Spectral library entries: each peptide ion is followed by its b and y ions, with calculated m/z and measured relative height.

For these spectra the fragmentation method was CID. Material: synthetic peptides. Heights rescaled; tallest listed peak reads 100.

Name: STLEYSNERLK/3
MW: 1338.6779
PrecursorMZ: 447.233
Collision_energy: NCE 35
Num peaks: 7
189.087 7 b2
373.711 2 y6^2+
431.214 9 b4
455.243 9 y7^2+
519.764 27 y8^2+
576.306 100 y9^2+
626.830 4 y10^2+

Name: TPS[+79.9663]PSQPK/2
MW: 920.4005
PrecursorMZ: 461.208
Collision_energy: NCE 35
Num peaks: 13
147.113 2 y1
199.108 46 b2
244.166 42 y2
278.658 2 y5^2+
362.157 10 y6^2+
366.106 17 b3
372.224 3 y3
410.684 100 y7^2+
550.191 1 b5
556.309 57 y5
678.249 16 b6
723.307 17 y6
820.360 2 y7

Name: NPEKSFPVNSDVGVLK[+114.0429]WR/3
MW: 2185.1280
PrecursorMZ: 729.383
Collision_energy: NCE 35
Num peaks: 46
302.172 1 y3^2+
341.146 5 b3
358.714 6 y4^2+
361.198 34 y2
400.701 1 b7^2+
408.248 3 y5^2+
436.759 6 y6^2+
450.235 3 b8^2+
469.241 7 b4
486.293 14 y7^2+
507.256 2 b9^2+
543.806 4 y8^2+
550.772 2 b10^2+
556.273 5 b5
587.322 6 y9^2+
603.336 61 y3
608.286 38 b11^2+
644.344 12 y10^2+
657.820 26 b12^2+
686.331 21 b13^2+
693.878 3 y11^2+
703.341 16 b6
716.420 79 y4
735.865 2 b14^2+
742.404 14 y12^2+
792.407 14 b15^2+
800.394 1 b7
815.489 23 y5
859.455 12 y14^2+
872.510 100 y6
899.462 13 b8
913.476 44 b16^2+
923.502 7 y15^2+
971.578 17 y7
988.023 4 y16^2+
1006.515 7 b17^2+
1013.505 5 b9
1036.550 2 y17^2+
1086.605 6 y8
1100.537 2 b10
1173.637 5 y9
1215.564 8 b11
1287.680 3 y10
1314.632 4 b12
1371.654 2 b13
1470.722 1 b14

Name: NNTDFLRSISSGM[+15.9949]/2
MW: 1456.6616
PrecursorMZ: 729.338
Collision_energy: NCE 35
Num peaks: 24
223.075 6 y2
229.093 2 b2
310.107 18 y3
397.139 43 y4
445.168 4 b4
510.223 6 y5
574.788 2 b10^2+
592.236 6 b5
597.255 22 y6
615.295 14 y11^2+
646.815 4 b12^2+
672.317 16 y12^2+
705.320 14 b6
753.356 29 y7
861.421 24 b7
866.440 14 y8
948.453 6 b8
1013.508 18 y9
1061.537 100 b9
1128.535 14 y10
1148.569 45 b10
1229.583 10 y11
1235.601 20 b11
1292.623 12 b12

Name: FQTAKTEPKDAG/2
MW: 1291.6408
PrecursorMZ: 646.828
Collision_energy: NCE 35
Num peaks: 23
262.103 3 y3
276.134 34 b2
339.184 3 b6^2+
359.174 3 y7^2+
377.182 20 b3
390.198 3 y4
448.219 7 b4
458.740 3 y9^2+
487.251 100 y5
509.264 23 y10^2+
573.293 2 y11^2+
573.793 92 b10^2+
576.314 11 b5
609.312 66 b11^2+
616.294 31 y6
677.362 8 b6
717.341 25 y7
806.404 84 b7
845.436 20 y8
903.457 7 b8
916.473 67 y9
1017.521 75 y10
1031.552 15 b9

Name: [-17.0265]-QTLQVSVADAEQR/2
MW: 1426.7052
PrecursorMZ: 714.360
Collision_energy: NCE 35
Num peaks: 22
303.178 11 y2
326.171 6 b3
432.220 20 y3
454.230 44 b4
487.749 1 y9^2+
503.257 16 y4
551.778 12 y10^2+
553.298 82 b5
608.320 5 y11^2+
618.284 46 y5
640.330 14 b6
658.844 1 y12^2+
689.321 100 y6
739.398 11 b7
788.390 20 y7
810.436 32 b8
875.422 92 y8
925.463 6 b9
974.490 21 y9
996.500 16 b10
1125.542 9 b11
1253.601 2 b12

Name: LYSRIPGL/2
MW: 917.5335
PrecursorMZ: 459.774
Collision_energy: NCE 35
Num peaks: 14
277.155 26 b2
278.184 3 y5^2+
286.176 45 y3
364.187 2 b3
365.716 6 b6^2+
394.227 8 b7^2+
399.260 2 y4
403.232 6 y7^2+
520.288 3 b4
555.361 3 y5
633.372 51 b5
642.393 100 y6
787.446 4 b7
805.457 7 y7

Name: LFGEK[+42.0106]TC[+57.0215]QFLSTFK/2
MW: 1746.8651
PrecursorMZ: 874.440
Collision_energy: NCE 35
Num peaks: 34
261.160 2 b2
294.181 19 y2
318.181 17 b3
395.229 25 y3
435.740 2 y7^2+
439.707 4 b7^2+
447.224 6 b4
482.261 72 y4
515.755 4 y8^2+
566.279 2 y9^2+
577.271 82 b9^2+
595.345 34 y5
617.329 15 b5
633.813 5 b10^2+
651.332 15 y10^2+
677.329 2 b11^2+
715.853 11 y11^2+
718.377 18 b6
727.853 12 b12^2+
742.413 31 y6
744.364 53 y12^2+
801.387 3 b13^2+
817.898 30 y13^2+
1006.466 27 b8
1030.503 57 y8
1131.550 100 y9
1153.535 23 b9
1266.619 47 b10
1301.656 38 y10
1353.651 13 b11
1430.698 60 y11
1454.698 5 b12
1487.720 21 y12
1601.767 18 b13

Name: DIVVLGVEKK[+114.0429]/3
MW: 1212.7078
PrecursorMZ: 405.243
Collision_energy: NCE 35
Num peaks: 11
229.118 18 b2
328.187 5 b3
337.695 3 y5^2+
394.237 7 y6^2+
427.255 2 b4
443.771 17 y7^2+
493.306 100 y8^2+
518.293 2 y3
549.848 3 y9^2+
674.383 3 y5
787.467 3 y6